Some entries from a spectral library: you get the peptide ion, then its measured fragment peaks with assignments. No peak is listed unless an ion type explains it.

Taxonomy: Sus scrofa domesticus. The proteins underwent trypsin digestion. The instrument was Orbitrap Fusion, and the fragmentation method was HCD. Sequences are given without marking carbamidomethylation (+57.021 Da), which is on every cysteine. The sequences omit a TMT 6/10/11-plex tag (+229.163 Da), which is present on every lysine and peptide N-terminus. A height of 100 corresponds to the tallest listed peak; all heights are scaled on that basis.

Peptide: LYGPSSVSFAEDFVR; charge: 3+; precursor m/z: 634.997
- 230.1700 [100] = intact tag
- 563.3392 [70] = b3
- 120.0807 [61] = Imm-F
- 175.1187 [41] = y1
- 970.4620 [40] = y8
- 816.4456 [37] = b6-H2O
- 736.3620 [31] = y6
- 834.4559 [31] = b6
- 747.4241 [30] = b5
- 343.2543 [29] = b1
- 421.2556 [29] = y3
- 506.3176 [25] = b2
- 136.0755 [22] = Imm-Y
- 883.4301 [21] = y7
- 665.3259 [17] = y5
- 536.2824 [15] = y4
- 806.4612 [15] = a6
- 1002.5446 [11] = b8-H2O
- 158.0922 [10] = y1-NH3
- 315.2590 [10] = a1
- 257.1606 [10] = y2-NH3
Certainty: firm

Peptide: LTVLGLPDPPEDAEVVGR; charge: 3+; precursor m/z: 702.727
- 713.4750 [100] = b5
- 534.7693 [56] = y10^2
- 230.1698 [45] = intact tag
- 971.4780 [43] = y9
- 1068.5304 [41] = y10
- 543.3699 [38] = b3
- 630.3566 [27] = y6
- 826.5588 [26] = b6
- 656.4539 [26] = b4
- 444.3015 [25] = b2
- 213.0866 [24] = int PD
- 486.2431 [23] = y9^2
- 745.3832 [19] = y7
- 874.4252 [18] = y8
- 798.5642 [16] = a6
- 343.2538 [13] = b1
- 1038.6378 [11] = b8
- 515.3752 [9] = a3
- 430.2775 [9] = y4
- 175.1186 [7] = y1
- 185.0916 [7] = int PD-CO
- 342.1294 [7] = int PED
- 559.3195 [6] = y5
- 201.0866 [6] = int AE
- 315.2591 [6] = a1
- 173.0917 [5] = int AE-CO
- 525.3601 [5] = b3-H2O
- 439.1816 [5] = int DPPE
- 102.0548 [5] = Imm-E
- 232.1399 [5] = y2
- 639.2609 [4] = int PPEDAE
Certainty: firm

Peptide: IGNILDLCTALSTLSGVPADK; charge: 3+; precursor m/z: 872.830
- 659.3923 [100] = y4
- 376.2753 [85] = y1
- 855.5127 [56] = b6
- 230.1698 [53] = intact tag
- 968.5981 [24] = b7
- 902.5130 [22] = y7
- 627.4009 [19] = b4
- 740.4844 [17] = b5
- 815.4771 [13] = y6
- 284.1233 [11] = int PAD
- 133.0426 [9] = Imm-C(cam)
- 1300.7184 [9] = b10
- 343.2543 [9] = b1
- 1128.6216 [8] = b8
- 497.2905 [7] = b3-NH3
Certainty: firm

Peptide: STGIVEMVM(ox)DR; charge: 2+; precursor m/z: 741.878
- 709.8785 [100] = p-CH4SO^2
- 230.1698 [76] = intact tag
- 175.1186 [41] = y1
- 816.4669 [20] = b6
- 687.4225 [14] = b5
- 947.5048 [12] = b7
- 588.3549 [10] = b4
- 560.3614 [8] = a4
- 158.0921 [7] = y1-NH3
- 317.2020 [7] = b1
- 1001.5007 [7] = y9-CH4SO
- 290.1461 [6] = y2
- 603.2902 [6] = y5-CH4SO
- 289.2070 [6] = a1
- 475.2704 [5] = b3
- 1129.6086 [4] = b9-CH4SO
Certainty: good
Competing matches: STGIVEM(ox)VMDR, speculative